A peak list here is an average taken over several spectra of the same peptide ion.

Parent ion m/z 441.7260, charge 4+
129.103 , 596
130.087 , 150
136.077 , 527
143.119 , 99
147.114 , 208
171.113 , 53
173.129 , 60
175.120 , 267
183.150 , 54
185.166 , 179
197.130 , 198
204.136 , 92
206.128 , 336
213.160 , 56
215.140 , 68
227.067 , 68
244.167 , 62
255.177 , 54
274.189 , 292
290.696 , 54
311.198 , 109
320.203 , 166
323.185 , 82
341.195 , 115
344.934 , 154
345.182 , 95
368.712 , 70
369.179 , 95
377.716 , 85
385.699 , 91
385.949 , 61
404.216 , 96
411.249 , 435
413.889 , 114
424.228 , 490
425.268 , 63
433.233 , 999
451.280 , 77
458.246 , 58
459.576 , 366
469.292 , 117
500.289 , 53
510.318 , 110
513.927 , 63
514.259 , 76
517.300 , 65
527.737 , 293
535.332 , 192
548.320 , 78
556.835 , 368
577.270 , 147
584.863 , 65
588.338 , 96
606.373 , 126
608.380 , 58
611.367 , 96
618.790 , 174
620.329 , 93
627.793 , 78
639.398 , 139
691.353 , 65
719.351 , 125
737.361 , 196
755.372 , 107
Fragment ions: 175.120 (y1+), 274.189 (y2+), 411.249 (y3+), 206.128 (y3++), 510.318 (y4+), 611.367 (y5+), 620.329 (y10++), 413.889 (y10+++), 459.576 (y11+++), 344.934 (y11++++), 513.927 (y12+++), 385.699 (y12++++), 527.737 (b8++), 577.270 (b9++), 627.793 (b10++), 618.790 (b10-H2O++), 197.130 (a2+), 514.259 (int REEV), 136.077 (Y immonium), 345.182 (y11++++ isotope), 385.949 (y12++++ isotope)
Candidate: Q[-17.0265]LYHDREEVTVHVR, 99%
Molecular formula: C77H118N24O24
Matched intensity: 40%
Cleavages seen: 9 of 13
Protein match: Ribosomal RNA large subunit methyltransferase M (rlmM, P0ADR6)
Location: 340-353

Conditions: Material from Escherichia coli was analysed. Fragment ions were generated by HCD.